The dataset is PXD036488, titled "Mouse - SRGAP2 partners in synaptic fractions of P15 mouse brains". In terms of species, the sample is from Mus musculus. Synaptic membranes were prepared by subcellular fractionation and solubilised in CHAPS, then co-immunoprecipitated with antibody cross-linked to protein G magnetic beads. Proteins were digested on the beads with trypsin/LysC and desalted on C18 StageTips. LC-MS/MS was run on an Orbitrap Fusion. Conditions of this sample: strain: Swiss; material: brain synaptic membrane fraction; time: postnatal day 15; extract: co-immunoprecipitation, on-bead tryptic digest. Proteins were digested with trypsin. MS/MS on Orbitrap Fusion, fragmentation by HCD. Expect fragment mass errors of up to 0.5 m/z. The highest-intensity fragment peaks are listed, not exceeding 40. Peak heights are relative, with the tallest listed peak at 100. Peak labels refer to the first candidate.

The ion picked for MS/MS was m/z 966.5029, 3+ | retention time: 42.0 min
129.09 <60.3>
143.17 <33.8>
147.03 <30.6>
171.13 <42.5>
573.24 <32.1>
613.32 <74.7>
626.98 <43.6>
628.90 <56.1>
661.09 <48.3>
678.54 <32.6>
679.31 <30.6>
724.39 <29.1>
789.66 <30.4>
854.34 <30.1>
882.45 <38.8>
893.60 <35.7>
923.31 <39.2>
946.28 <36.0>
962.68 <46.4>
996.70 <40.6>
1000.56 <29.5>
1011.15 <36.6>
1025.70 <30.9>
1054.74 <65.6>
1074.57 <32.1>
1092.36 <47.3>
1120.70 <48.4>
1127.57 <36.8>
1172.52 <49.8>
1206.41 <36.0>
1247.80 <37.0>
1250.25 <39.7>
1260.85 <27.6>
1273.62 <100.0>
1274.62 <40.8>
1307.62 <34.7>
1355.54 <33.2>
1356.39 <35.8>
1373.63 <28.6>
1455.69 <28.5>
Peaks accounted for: 147.03 [y(1) +K], 613.32 [y(6)], 1000.56 [y(10)], 1172.52 [y(12) +GD], 1273.62 [y(13) +T], 1092.36 [y(21)^2+], 1120.70 [y(22)^2+ +G], 1206.41 [y(24)^2+ +TA], 1250.25 [y(25)^2+ +S], 1307.62 [y(26)^2+ +D], 171.13 [b(2) +GI], 628.90 [b(12)^2+], 1355.54 [b(13) +V], 678.54 [b(13)^2+], 129.09 [y(1)-H2O], 143.17 [a(2)], 1274.62 [y(13) M+1]
Likeliest peptide: GIIDSTAGEQRQVVAVTGDGTNDGPALKK 0.90
Precursor error: -0.7 ppm; Explained intensity: 48%; Bonds covered: 13 of 28; From protein: Plasma membrane calcium-transporting ATPase 4 (Atp2b4, Q6Q477); Protein positions: 768-796; Organism: Mus musculus